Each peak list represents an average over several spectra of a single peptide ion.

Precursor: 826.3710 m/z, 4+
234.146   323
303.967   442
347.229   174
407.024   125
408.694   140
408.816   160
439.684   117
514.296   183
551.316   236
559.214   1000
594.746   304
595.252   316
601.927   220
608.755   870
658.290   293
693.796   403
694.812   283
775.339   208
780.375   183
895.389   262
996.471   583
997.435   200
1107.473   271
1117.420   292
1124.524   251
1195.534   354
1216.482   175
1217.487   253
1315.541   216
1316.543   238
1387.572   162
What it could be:
1) GDYAHTHGYDVVAYGNTGTQAQTDNDGFLSK (prob. 90%)
Modifications: none
Bond coverage: 13 of 30
Protein: Vitamin B12 transporter BtuB (btuB, P06129)
Position in protein: 190-220
Protein's organism: Escherichia coli
Order taken from the database: G1-D10, G15-Q20, N25-D26, G27-F28, S30-K31
Ion assignments:
234.146   323 <y2>
303.967   442 <?>
347.229   174 <y3>
407.024   125 <?>
408.694   140 <?>
408.816   160 <?>
439.684   117 <y8-NH3++>
514.296   183 <?>
551.316   236 <y5>
559.214   1000 <b10++>
594.746   304 <?>
595.252   316 <?>
601.927   220 <?>
608.755   870 <b11++>
658.290   293 <b12++>
693.796   403 <b13++>
694.812   283 <?>
775.339   208 <b14++>
780.375   183 <y7>
895.389   262 <y8>
996.471   583 <y9>
997.435   200 <?>
1107.473   271 <y10-NH3>
1117.420   292 <b10>
1124.524   251 <y10>
1195.534   354 <y11>
1216.482   175 <b11>
1217.487   253 <b11 13C>
1315.541   216 <b12>
1316.543   238 <b12 13C>
1387.572   162 <?>

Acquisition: In terms of species, the sample is from Escherichia coli. MS/MS fragmentation: HCD.